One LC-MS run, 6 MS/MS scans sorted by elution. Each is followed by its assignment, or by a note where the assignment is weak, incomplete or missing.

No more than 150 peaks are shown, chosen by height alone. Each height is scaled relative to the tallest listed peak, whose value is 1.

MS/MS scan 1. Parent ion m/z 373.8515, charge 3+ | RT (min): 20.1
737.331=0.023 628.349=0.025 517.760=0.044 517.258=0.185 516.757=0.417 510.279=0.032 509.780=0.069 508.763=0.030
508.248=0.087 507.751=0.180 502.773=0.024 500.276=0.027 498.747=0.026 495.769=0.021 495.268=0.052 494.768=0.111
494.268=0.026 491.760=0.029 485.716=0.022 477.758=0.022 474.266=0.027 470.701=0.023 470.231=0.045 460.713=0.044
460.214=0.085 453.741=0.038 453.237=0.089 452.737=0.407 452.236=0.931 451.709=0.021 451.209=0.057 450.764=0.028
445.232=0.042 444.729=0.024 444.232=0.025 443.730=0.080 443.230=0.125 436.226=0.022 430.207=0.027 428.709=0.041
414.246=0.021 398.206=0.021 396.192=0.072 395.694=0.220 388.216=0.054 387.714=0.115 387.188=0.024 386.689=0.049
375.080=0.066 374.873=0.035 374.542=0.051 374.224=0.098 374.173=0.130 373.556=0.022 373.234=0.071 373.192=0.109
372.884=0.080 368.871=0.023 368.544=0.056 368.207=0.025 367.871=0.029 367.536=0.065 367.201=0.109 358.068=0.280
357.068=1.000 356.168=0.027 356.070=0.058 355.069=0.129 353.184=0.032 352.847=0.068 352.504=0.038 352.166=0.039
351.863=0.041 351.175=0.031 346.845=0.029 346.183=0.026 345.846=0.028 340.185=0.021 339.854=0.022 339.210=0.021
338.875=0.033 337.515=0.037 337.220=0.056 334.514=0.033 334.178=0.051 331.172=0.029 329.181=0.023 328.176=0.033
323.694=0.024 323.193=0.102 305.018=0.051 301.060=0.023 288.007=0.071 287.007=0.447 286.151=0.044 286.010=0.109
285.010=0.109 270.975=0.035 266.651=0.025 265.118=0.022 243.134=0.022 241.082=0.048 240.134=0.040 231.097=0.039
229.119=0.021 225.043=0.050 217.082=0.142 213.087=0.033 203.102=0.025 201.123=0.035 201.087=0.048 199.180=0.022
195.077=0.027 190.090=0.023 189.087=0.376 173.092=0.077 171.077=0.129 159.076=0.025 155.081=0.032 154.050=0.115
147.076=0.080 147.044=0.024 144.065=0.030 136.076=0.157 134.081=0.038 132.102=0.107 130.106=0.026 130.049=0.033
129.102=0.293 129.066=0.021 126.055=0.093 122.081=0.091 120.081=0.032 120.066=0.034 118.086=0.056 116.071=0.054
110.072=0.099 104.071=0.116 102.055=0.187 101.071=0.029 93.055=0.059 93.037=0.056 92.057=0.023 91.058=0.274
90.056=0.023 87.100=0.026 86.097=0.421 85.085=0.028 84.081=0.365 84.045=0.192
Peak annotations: y8^2+ (452.236); imm. L/I (86.097); y9^2+ (516.757); y8^2+ iso1 (452.737); a2 (189.087); imm. E-18 (84.045); imm. E (102.055); y9^2+ iso1 (517.258); y9-18^2+ (507.751); b2 (217.082); y8-18^2+ (443.230); y7^2+ (387.714); y1 (132.102); y6^2+ (323.193); y8^2+ iso2 (453.237); y8-18^2+ iso1 (443.730); b8^2+ (451.209); y7^2+ iso1 (388.216); y9^2+ iso2 (517.760); y8^2+ iso3 (453.741); y2-18 (201.123); imm. L/I iso1 (87.100); y6-17 (628.349); y8-18^2+ iso2 (444.232); y6^2+ iso1 (323.694); a2 iso1 (190.090); b9-18^2+ (485.716); y4-18 (414.246); b8^2+ iso1 (451.709)
Proposed sequence: SEEEGRRGSL [0.95]
Monoisotopic mass: 1118.5316 Da; Residues the ladder does not order: G5-G8

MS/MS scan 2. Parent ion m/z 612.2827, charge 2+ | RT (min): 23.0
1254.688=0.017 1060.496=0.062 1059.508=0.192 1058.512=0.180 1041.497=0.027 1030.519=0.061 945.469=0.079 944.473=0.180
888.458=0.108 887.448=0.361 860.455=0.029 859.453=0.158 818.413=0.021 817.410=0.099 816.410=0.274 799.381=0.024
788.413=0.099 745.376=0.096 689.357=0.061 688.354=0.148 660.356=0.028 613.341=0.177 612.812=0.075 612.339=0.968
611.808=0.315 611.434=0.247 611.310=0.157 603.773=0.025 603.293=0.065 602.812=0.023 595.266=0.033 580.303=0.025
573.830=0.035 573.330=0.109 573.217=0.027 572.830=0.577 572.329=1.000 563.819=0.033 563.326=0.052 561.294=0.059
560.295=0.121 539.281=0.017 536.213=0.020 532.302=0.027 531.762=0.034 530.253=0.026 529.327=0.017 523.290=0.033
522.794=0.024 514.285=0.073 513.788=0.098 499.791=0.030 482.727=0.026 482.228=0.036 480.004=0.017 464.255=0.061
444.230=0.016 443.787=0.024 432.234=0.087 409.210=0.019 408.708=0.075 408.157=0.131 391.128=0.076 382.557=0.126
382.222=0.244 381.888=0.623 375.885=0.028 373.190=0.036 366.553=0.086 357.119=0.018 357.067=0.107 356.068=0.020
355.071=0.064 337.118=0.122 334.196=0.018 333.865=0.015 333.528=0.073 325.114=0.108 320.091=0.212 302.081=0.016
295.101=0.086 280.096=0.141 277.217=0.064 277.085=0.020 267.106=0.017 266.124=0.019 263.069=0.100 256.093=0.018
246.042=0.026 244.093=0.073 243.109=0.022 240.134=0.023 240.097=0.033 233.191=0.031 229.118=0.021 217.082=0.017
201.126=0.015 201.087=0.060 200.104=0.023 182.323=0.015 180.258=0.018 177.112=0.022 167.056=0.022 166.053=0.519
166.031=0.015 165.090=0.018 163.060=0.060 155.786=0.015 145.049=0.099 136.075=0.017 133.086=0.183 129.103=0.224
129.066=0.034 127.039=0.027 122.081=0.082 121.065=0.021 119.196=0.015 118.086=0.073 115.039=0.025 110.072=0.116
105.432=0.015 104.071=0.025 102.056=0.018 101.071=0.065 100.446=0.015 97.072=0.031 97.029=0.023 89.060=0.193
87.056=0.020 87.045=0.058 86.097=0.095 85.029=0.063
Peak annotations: y1 (166.053); b8 (887.448); b7 (816.410); y3-17 (320.091); b10 iso1 (1059.508); b10 (1058.512); b9 (944.473); a8 (859.453); b5 (688.354); y2 (280.096); y4 (408.157); y3 (337.118); b4 (560.295); b8 iso1 (888.458); y2-17 (263.069); b7 iso1 (817.410); a7 (788.413); b6 (745.376); b3 (432.234); b9 iso1 (945.469); y4-17 (391.128); b7^2+ (408.708); imm. Q (101.071); a10 (1030.519); b5 iso1 (689.357); b4 iso1 (561.294); b6^2+ (373.190); a8 iso1 (860.455); a5 (660.356); a4 (532.302); precursor-17^2+ (603.773); b7-17 (799.381); internal GAA (200.104); y1 iso1 (167.056); internal AGN (243.109); b7 iso2 (818.413); y6 (536.213); imm. N (87.056); b7^2+ iso1 (409.210); y1-64 (102.056); b8^2+ (444.230)
Proposed sequence: RQFQQGAAGNM(+15.99) [0.99]
Monoisotopic mass: 1222.5513 Da; Residues the ladder does not order: R1-F3

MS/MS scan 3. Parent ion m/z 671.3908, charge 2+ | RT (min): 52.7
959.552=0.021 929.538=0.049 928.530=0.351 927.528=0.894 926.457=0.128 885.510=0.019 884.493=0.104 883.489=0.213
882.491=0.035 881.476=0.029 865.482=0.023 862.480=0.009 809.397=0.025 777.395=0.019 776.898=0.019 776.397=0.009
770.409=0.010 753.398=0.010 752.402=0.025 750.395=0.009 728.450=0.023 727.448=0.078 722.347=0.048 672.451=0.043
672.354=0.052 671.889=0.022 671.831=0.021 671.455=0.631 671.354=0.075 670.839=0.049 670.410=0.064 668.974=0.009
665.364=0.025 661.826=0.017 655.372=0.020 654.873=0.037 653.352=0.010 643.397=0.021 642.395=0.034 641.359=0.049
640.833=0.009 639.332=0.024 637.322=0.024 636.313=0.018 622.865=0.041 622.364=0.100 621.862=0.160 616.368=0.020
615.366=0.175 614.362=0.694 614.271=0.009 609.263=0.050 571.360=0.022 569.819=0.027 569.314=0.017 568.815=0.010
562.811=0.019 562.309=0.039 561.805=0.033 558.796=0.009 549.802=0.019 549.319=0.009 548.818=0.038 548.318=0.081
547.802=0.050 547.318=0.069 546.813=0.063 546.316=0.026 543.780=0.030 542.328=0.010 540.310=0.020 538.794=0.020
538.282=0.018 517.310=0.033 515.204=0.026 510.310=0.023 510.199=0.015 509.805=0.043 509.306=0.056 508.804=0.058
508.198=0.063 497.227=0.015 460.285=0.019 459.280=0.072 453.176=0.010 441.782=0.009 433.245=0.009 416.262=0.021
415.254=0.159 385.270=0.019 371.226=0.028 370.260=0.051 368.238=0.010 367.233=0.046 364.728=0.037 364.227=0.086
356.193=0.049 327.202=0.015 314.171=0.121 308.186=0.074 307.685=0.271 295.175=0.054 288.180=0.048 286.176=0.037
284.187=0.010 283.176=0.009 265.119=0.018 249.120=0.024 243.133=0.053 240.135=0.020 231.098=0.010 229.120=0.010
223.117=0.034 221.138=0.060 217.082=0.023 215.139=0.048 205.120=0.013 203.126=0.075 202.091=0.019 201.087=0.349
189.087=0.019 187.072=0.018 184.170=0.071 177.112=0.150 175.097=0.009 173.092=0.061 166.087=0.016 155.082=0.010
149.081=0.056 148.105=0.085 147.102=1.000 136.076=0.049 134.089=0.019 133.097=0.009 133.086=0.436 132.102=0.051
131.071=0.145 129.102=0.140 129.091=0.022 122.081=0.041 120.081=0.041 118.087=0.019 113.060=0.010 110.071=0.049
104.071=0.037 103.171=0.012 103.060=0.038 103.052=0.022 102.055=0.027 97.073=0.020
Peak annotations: none made
Proposed sequence: no reliable match

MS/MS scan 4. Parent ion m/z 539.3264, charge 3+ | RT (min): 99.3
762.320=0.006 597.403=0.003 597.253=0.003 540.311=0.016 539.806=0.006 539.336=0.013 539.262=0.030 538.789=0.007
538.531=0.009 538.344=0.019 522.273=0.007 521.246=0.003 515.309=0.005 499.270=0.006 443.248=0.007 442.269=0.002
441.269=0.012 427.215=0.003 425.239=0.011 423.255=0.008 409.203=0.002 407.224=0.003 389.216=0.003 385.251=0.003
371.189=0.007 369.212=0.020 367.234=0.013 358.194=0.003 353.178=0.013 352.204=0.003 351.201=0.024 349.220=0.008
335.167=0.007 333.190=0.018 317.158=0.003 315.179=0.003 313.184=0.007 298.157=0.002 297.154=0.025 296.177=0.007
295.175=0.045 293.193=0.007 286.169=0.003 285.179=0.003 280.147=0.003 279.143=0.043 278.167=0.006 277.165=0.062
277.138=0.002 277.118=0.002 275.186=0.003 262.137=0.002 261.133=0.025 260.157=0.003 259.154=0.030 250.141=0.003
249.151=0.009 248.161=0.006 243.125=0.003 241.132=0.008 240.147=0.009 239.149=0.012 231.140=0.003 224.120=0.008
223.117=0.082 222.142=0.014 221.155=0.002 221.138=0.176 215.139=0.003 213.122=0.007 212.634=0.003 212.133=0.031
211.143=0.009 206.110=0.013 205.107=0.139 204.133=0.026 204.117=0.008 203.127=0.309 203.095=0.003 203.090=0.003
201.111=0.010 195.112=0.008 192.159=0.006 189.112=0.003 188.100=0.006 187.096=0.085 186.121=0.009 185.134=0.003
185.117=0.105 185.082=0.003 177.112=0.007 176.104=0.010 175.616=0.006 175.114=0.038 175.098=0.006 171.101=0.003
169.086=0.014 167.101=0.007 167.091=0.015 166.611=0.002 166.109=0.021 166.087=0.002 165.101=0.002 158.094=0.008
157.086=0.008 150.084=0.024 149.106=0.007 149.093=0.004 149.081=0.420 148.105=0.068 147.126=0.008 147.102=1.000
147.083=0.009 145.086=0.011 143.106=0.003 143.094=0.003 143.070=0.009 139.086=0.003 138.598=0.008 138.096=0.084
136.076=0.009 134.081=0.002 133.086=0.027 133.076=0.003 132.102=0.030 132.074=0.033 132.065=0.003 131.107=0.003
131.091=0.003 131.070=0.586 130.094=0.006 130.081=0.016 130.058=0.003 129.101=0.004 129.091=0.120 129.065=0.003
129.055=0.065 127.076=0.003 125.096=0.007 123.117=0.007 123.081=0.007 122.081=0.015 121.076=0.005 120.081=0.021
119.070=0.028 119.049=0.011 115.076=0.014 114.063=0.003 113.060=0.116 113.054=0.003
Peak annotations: none made
Proposed sequence: unassigned

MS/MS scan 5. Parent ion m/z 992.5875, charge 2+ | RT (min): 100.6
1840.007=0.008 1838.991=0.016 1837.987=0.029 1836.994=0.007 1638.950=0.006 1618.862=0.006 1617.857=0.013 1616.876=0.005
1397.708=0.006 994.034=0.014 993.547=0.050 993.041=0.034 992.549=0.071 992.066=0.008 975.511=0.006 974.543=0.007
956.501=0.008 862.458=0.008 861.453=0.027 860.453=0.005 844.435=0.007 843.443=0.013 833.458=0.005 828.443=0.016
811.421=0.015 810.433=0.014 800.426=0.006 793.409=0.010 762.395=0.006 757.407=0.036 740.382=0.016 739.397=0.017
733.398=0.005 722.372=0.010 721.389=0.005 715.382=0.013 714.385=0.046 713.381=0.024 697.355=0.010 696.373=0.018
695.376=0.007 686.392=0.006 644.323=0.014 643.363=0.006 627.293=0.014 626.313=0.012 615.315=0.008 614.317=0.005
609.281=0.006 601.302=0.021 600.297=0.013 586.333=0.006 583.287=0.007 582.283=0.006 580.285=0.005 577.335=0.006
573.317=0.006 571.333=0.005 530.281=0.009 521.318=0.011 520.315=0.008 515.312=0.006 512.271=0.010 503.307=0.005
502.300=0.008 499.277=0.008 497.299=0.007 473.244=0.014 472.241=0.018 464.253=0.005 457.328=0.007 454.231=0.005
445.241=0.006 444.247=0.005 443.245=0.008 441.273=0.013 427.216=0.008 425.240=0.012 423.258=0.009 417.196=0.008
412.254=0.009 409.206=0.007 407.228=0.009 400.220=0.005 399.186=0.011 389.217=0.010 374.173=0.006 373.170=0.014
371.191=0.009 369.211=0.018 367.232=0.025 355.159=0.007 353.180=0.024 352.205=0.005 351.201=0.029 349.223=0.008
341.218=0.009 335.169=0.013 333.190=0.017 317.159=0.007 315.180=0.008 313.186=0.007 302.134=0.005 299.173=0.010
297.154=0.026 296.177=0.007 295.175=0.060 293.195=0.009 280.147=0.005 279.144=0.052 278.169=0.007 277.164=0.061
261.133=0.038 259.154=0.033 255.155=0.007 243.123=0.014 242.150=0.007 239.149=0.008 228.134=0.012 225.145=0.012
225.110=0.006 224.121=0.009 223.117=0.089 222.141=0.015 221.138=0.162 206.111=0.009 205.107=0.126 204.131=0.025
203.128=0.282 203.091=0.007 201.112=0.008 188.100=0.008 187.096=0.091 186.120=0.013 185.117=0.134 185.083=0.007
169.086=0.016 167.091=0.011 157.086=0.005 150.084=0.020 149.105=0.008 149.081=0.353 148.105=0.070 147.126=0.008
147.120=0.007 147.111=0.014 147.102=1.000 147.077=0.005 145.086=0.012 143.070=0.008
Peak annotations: none made
Proposed sequence: none found

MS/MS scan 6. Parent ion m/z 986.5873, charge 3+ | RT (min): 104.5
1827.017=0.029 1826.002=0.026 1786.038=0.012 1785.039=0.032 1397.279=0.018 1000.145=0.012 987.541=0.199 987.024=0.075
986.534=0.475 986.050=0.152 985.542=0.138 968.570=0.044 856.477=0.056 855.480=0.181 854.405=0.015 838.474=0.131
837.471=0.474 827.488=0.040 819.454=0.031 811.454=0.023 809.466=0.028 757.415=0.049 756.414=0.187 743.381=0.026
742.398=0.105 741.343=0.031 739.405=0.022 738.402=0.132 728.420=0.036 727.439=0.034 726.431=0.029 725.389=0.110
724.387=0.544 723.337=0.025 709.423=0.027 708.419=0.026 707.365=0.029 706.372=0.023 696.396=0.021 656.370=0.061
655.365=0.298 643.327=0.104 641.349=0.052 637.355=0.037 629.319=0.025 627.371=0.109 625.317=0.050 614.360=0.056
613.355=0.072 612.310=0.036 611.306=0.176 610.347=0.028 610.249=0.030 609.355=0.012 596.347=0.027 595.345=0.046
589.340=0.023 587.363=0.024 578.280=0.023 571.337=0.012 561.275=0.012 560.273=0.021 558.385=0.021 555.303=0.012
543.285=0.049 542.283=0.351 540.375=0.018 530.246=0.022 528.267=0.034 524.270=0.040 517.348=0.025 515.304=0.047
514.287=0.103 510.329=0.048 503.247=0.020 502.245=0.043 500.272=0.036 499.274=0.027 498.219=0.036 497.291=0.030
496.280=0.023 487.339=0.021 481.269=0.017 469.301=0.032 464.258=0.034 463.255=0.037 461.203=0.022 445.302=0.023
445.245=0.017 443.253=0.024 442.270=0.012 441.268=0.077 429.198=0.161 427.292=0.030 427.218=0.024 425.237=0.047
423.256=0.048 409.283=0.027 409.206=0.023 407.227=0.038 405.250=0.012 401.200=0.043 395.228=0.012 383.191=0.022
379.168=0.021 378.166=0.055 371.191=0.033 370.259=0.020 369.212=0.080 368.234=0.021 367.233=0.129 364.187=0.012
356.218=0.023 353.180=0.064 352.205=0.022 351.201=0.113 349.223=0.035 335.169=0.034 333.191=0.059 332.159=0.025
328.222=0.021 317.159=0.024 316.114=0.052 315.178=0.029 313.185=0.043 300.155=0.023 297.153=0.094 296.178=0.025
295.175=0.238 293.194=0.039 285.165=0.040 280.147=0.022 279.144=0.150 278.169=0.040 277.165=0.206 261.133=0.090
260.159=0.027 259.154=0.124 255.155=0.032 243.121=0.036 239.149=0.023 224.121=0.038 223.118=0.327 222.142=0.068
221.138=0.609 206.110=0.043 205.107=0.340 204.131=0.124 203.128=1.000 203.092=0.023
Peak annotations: none made
Proposed sequence: unidentified

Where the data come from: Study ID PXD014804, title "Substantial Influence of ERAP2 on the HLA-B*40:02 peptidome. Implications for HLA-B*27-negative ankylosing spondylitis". The sample material stems from Homo sapiens. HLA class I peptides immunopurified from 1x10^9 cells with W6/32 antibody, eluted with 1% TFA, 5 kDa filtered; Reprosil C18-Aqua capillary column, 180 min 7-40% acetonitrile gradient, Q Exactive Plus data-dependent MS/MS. Experimental condition: strain: HMy2.C1R transfected with HLA-B*40:02; material: B lymphoblastoid cells; extract: HLA class I-bound peptides (W6/32 immunoaffinity, acid elution). There was no protease digestion in this experiment. Fragmentation type: HCD.